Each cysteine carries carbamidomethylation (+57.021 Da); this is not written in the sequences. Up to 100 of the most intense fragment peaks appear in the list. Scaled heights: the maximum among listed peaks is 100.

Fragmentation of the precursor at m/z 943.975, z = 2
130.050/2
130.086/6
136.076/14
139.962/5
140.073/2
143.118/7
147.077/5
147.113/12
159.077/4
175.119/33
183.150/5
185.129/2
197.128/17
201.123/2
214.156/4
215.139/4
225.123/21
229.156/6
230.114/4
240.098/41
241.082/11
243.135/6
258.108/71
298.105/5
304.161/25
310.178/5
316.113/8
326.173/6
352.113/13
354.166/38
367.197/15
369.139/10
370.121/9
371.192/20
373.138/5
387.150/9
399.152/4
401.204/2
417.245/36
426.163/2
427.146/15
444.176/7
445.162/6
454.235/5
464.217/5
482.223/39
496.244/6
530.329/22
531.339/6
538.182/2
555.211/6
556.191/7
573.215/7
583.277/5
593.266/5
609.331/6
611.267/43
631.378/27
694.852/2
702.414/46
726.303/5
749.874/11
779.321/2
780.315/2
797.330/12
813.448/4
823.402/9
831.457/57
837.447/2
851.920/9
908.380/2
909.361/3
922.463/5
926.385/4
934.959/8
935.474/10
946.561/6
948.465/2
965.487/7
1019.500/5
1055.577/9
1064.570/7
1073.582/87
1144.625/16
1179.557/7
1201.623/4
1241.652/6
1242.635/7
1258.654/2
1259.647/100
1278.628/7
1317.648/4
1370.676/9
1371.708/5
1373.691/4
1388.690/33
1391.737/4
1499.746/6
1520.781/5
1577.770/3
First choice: QLEQENAELEATLLER selected as M+1 [probable, 90%]
Mods: none | Molecular formula: C79H132N22O31 | Explained intensity: 65% | Precursor neutral mass: 1885.935 Da (M+1 peak) | Order not shown by the fragments: Q1-E3, Q4-E5, E8-L9
Peak labels:
175.119 y_1+
197.128 int(TL-H2O)
214.156 a_2+
215.139 int(TL)
225.123 b_2-NH3+
230.114 int(EQ-CO)
240.098 int(EQ-H2O)
243.135 int(LE)
258.108 int(EQ)
304.161 y_2+
354.166 b_3-NH3+
369.139 int(EQE-H2O)
371.192 b_3+
387.150 int(EQE)
417.245 y_3+
482.223 b_4-NH3+
530.329 y_4+
611.267 b_5-NH3+
631.378 y_5+
702.414 y_6+
749.874 y_13-NH3++
813.448 y_7-H2O+
831.457 y_7+
934.959 parent-NH3++
1055.577 y_9-H2O+
1073.582 y_9+
1144.625 y_10+
1258.654 y_11+
1259.647 y_11+ isotope
1370.676 y_12-NH3+

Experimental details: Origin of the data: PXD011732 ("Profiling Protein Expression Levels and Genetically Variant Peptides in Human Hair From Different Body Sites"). Sample from Homo sapiens. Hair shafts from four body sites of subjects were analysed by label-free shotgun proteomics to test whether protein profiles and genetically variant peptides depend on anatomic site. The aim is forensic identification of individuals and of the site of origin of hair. The digest was prepared with trypsin. Mass spectrometer Q Exactive, fragmentation HCD.